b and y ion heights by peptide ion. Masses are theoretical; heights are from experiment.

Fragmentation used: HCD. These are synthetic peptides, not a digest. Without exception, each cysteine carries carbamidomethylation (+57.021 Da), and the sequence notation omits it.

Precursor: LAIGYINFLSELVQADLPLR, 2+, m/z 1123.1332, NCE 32
> 1727.969 ... 8 y_15
> 1614.885 ... 25 y_14
> 1500.842 ... 11 y_13
> 1353.774 ... 40 y_12
> 1240.690 ... 60 y_11
> 1153.658 ... 15 y_10
> 1024.615 ... 19 y_9
> 911.531 ... 24 y_8
> 892.493 ... 5 b_8
> 812.462 ... 35 y_7
> 684.404 ... 18 y_6
> 613.367 ... 15 y_5
> 518.297 ... 19 b_5
> 498.340 ... 100 y_4
> 385.256 ... 49 y_3
> 355.234 ... 14 b_4
> 298.213 ... 4 b_3
> 288.203 ... 3 y_2
> 185.128 ... 20 b_2
> 175.119 ... 19 y_1

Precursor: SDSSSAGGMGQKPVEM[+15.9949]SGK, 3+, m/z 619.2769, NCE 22
> 884.896 ... 7 y_18^2
> 827.382 ... 100 y_17^2
> 783.866 ... 45 y_16^2
> 763.365 ... 7 y_7
> 740.350 ... 63 y_15^2
> 696.834 ... 41 y_14^2
> 661.316 ... 49 y_13^2
> 632.805 ... 9 y_12^2
> 604.294 ... 6 y_11^2
> 547.233 ... 2 b_12^2
> 538.774 ... 2 y_10^2
> 535.199 ... 5 b_6
> 464.162 ... 3 b_5
> 382.186 ... 3 y_7^2
> 377.130 ... 5 b_4
> 290.098 ... 14 b_3
> 203.066 ... 39 b_2

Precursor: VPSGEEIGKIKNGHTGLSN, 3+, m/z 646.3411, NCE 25
> 1040.548 ... 4 y_10
> 1010.552 ... 2 b_10
> 927.464 ... 6 y_9
> 919.474 ... 59 y_18^2
> 902.981 ... 10 b_18^2
> 897.468 ... 2 b_9
> 870.947 ... 100 y_17^2
> 859.465 ... 13 b_17^2
> 827.431 ... 24 y_16^2
> 802.923 ... 2 b_16^2
> 799.369 ... 10 y_8
> 798.921 ... 4 y_15^2
> 774.412 ... 4 b_15^2
> 769.373 ... 2 b_8
> 734.399 ... 8 y_14^2
> 723.889 ... 11 b_14^2
> 712.351 ... 2 b_7
> 685.326 ... 4 y_7
> 669.878 ... 8 y_13^2
> 628.305 ... 6 y_6
> 599.267 ... 2 b_6
> 569.827 ... 6 b_11^2
> 520.778 ... 3 y_10^2
> 505.779 ... 2 b_10^2
> 491.246 ... 7 y_5
> 470.225 ... 3 b_5
> 390.198 ... 2 y_4
> 341.182 ... 2 b_4
> 333.177 ... 2 y_3
> 284.160 ... 6 b_3
> 220.093 ... 15 y_2
> 197.128 ... 24 b_2
> 133.061 ... 21 y_1

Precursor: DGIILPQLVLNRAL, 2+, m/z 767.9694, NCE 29
> 1249.799 ... 6 y_11
> 1136.715 ... 18 y_10
> 1023.631 ... 100 y_9
> 949.572 ... 1 b_9
> 926.578 ... 2 y_8
> 850.503 ... 1 b_8
> 798.520 ... 5 y_7
> 737.419 ... 1 b_7
> 710.456 ... 1 y_13^2
> 685.436 ... 7 y_6
> 625.403 ... 1 y_11^2
> 609.361 ... 1 b_6
> 586.367 ... 9 y_5
> 568.861 ... 9 y_10^2
> 512.319 ... 40 y_9^2
> 512.308 ... 40 b_5
> 473.283 ... 4 y_4
> 463.793 ... 1 y_8^2
> 399.224 ... 44 b_4
> 359.240 ... 2 y_3
> 286.140 ... 47 b_3
> 203.139 ... 1 y_2
> 173.056 ... 1 b_2
> 132.102 ... 1 y_1

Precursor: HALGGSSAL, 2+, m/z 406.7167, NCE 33
> 681.331 ... 18 b_8
> 610.294 ... 38 b_7
> 523.262 ... 19 b_6
> 436.230 ... 28 b_5
> 379.209 ... 19 b_4
> 322.187 ... 17 b_3
> 218.619 ... 3 b_5^2
> 209.103 ... 69 b_2
> 203.139 ... 23 y_2
> 190.108 ... 2 b_4^2
> 132.102 ... 100 y_1

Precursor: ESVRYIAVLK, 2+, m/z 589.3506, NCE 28
> 1031.588 ... 59 b_9
> 918.504 ... 100 b_8
> 819.436 ... 40 b_7
> 748.399 ... 7 b_6
> 706.450 ... 2 y_6
> 635.315 ... 2 b_5
> 543.386 ... 2 y_5
> 524.829 ... 9 y_9^2
> 481.313 ... 1 y_8^2
> 472.251 ... 2 b_4
> 459.756 ... 5 b_8^2
> 430.302 ... 5 y_4
> 410.222 ... 9 b_7^2
> 374.703 ... 1 b_6^2
> 359.265 ... 5 y_3
> 260.197 ... 39 y_2
> 217.082 ... 1 b_2
> 147.113 ... 36 y_1

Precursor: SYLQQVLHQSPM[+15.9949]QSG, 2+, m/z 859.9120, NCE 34
> 1227.579 ... 4 y_11
> 1184.606 ... 33 b_10
> 1099.520 ... 7 y_10
> 1097.574 ... 22 b_9
> 1000.452 ... 6 y_9
> 969.515 ... 14 b_8
> 887.368 ... 12 y_8
> 832.456 ... 7 b_7
> 719.372 ... 16 b_6
> 622.250 ... 7 y_6
> 620.304 ... 14 b_5
> 535.218 ... 48 y_5
> 492.245 ... 15 b_4
> 438.165 ... 11 y_4
> 364.187 ... 31 b_3
> 291.130 ... 18 y_3
> 251.103 ... 100 b_2
> 163.071 ... 3 y_2

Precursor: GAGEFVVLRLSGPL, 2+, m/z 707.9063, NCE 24
> 1286.747 ... 3 y_12
> 1186.658 ... 21 b_12
> 1129.636 ... 46 b_11
> 1100.683 ... 46 y_10
> 1042.604 ... 21 b_10
> 953.614 ... 58 y_9
> 929.520 ... 34 b_9
> 854.546 ... 100 y_8
> 773.419 ... 16 b_8
> 755.477 ... 65 y_7
> 660.335 ... 26 b_7
> 643.877 ... 2 y_12^2
> 642.393 ... 49 y_6
> 593.833 ... 2 b_12^2
> 561.267 ... 42 b_6
> 550.845 ... 6 y_10^2
> 486.292 ... 30 y_5
> 462.198 ... 27 b_5
> 373.208 ... 15 y_4
> 315.130 ... 29 b_4
> 286.176 ... 60 y_3
> 229.155 ... 39 y_2
> 186.087 ... 7 b_3
> 132.102 ... 4 y_1
> 129.066 ... 3 b_2

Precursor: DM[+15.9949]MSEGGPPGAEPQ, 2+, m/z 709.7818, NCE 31
> 1175.434 ... 3 b_12
> 1046.392 ... 3 b_11
> 975.355 ... 1 b_10
> 821.280 ... 1 b_8
> 752.357 ... 2 y_8
> 724.228 ... 2 b_7
> 695.336 ... 9 y_7
> 598.283 ... 3 y_6
> 394.110 ... 3 b_3
> 263.070 ... 9 b_2
> 244.129 ... 100 y_2
> 147.076 ... 20 y_1

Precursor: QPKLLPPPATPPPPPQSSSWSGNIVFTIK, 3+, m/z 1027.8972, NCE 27
> 1942.007 ... 3 y_18
> 1844.954 ... 6 y_17
> 1747.901 ... 8 y_16
> 1650.849 ... 5 y_15
> 1425.737 ... 3 y_13
> 1338.705 ... 3 y_12
> 1251.673 ... 8 y_11
> 1251.655 ... 8 y_24^2
> 1164.641 ... 4 y_10
> 1140.678 ... 3 b_11
> 1070.557 ... 4 y_20^2
> 1043.625 ... 33 b_10
> 1020.033 ... 100 y_19^2
> 978.562 ... 4 y_9
> 971.507 ... 35 y_18^2
> 942.577 ... 3 b_9
> 922.981 ... 64 y_17^2
> 891.530 ... 3 y_8
> 874.454 ... 16 y_16^2
> 825.928 ... 3 y_15^2
> 774.487 ... 2 b_7
> 716.422 ... 3 b_14^2
> 677.434 ... 3 b_6
> 667.895 ... 4 b_13^2
> 619.369 ... 5 b_12^2
> 607.381 ... 3 y_5
> 580.382 ... 13 b_5
> 570.842 ... 3 b_11^2
> 522.316 ... 1 b_10^2
> 508.313 ... 6 y_4
> 467.298 ... 3 b_4
> 387.747 ... 3 b_7^2
> 361.245 ... 5 y_3
> 260.197 ... 3 y_2
> 226.119 ... 2 b_2
> 147.113 ... 3 y_1

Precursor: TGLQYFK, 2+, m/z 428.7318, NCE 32
> 755.409 ... 100 y_6
> 698.387 ... 52 y_5
> 585.303 ... 51 y_4
> 563.282 ... 1 b_5
> 457.245 ... 70 y_3
> 400.219 ... 8 b_4
> 294.181 ... 78 y_2
> 272.160 ... 13 b_3
> 159.076 ... 58 b_2
> 147.113 ... 56 y_1

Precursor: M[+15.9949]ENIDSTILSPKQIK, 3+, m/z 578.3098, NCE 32
> 1229.710 ... 17 y_11
> 1114.683 ... 8 y_10
> 1027.651 ... 8 y_9
> 926.603 ... 22 y_8
> 920.403 ... 3 b_8
> 813.519 ... 92 y_7
> 807.319 ... 9 b_7
> 793.443 ... 7 y_14^2
> 728.922 ... 34 y_13^2
> 706.271 ... 3 b_6
> 700.435 ... 100 y_6
> 671.901 ... 25 y_12^2
> 619.239 ... 10 b_5
> 615.359 ... 65 y_11^2
> 613.403 ... 83 y_5
> 557.845 ... 32 y_10^2
> 516.350 ... 8 y_4
> 514.329 ... 16 y_9^2
> 504.212 ... 11 b_4
> 463.805 ... 12 y_8^2
> 407.263 ... 10 y_7^2
> 391.128 ... 23 b_3
> 388.255 ... 15 y_3
> 350.721 ... 26 y_6^2
> 307.205 ... 18 y_5^2
> 277.085 ... 35 b_2
> 260.197 ... 7 y_2
> 147.113 ... 38 y_1

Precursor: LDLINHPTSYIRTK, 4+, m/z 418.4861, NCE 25
> 1102.600 ... 1 y_9
> 965.541 ... 28 y_8
> 868.489 ... 4 y_7
> 767.441 ... 7 y_6
> 721.909 ... 1 y_12^2
> 706.388 ... 1 b_6
> 680.409 ... 4 y_5
> 665.367 ... 100 y_11^2
> 608.825 ... 69 y_10^2
> 577.796 ... 1 b_10^2
> 569.329 ... 1 b_5
> 551.804 ... 18 y_9^2
> 519.951 ... 20 y_13^3
> 517.346 ... 7 y_4
> 508.944 ... 2 b_13^3
> 496.264 ... 1 b_9^2
> 483.274 ... 27 y_8^2
> 481.609 ... 42 y_12^3
> 443.914 ... 18 y_11^3
> 434.748 ... 2 y_7^2
> 406.219 ... 10 y_10^3
> 404.262 ... 4 y_3
> 384.224 ... 2 y_6^2
> 368.205 ... 2 y_9^3
> 353.698 ... 1 b_6^2
> 342.202 ... 3 b_3
> 340.708 ... 2 y_5^2
> 322.519 ... 5 y_8^3
> 259.176 ... 1 y_4^2
> 248.160 ... 1 y_2
> 229.118 ... 38 b_2
> 147.113 ... 7 y_1

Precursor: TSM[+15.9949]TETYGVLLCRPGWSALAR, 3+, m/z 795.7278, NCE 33
> 1099.048 ... 6 y_19^2
> 1025.531 ... 76 y_18^2
> 975.007 ... 60 y_17^2
> 910.485 ... 100 y_16^2
> 859.962 ... 70 y_15^2
> 857.463 ... 30 y_8
> 778.430 ... 92 y_14^2
> 749.919 ... 11 y_13^2
> 700.385 ... 34 y_12^2
> 643.843 ... 18 y_11^2
> 587.301 ... 11 y_10^2
> 437.170 ... 5 b_4
> 429.235 ... 15 y_8^2
> 336.122 ... 11 b_3
> 189.087 ... 12 b_2
> 175.119 ... 26 y_1